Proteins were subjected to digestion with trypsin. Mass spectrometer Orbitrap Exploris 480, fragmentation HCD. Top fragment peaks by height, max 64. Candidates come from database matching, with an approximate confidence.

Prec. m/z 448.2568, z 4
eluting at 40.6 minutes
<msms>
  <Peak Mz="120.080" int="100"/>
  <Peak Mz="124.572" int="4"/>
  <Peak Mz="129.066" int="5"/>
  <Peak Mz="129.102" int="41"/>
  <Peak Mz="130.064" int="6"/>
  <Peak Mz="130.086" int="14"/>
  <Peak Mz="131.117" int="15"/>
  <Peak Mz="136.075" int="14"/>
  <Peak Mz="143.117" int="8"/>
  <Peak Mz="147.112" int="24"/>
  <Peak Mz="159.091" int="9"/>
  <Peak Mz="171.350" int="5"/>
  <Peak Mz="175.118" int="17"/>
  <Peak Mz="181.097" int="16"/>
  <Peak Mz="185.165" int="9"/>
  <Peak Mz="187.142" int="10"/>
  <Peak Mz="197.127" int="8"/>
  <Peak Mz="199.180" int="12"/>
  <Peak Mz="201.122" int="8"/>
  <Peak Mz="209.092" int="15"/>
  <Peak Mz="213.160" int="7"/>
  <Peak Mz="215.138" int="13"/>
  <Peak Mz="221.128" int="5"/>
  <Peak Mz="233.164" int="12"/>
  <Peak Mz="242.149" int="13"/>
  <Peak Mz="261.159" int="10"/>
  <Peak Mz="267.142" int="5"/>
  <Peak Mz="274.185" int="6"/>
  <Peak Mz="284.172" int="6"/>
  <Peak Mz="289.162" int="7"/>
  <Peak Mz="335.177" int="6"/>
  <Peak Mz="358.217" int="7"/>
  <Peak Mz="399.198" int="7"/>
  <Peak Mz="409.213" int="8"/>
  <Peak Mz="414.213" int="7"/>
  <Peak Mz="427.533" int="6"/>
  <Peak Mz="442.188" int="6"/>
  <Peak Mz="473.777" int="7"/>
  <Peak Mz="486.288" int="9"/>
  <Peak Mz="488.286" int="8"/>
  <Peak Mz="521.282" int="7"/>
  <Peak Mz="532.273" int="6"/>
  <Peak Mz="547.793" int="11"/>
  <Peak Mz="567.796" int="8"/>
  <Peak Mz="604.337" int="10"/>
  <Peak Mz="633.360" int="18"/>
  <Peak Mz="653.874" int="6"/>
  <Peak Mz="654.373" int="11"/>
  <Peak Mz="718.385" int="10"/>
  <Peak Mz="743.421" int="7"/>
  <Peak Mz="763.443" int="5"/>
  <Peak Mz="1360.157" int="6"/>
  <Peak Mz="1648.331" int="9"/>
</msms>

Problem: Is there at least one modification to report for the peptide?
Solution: No reportable modification.

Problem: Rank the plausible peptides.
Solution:
  LQLEVLHDVKEPLEK [confident]

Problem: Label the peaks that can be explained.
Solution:
129.102  y1-H2O
130.086  y1-NH3
147.112  y1
242.149  b2
486.288  y4
547.793  y9++
604.337  y10++
653.874  y11++
718.385  y12++
743.421  y6

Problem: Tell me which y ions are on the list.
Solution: y1, y4, y6, y9, y10, y11 and y12.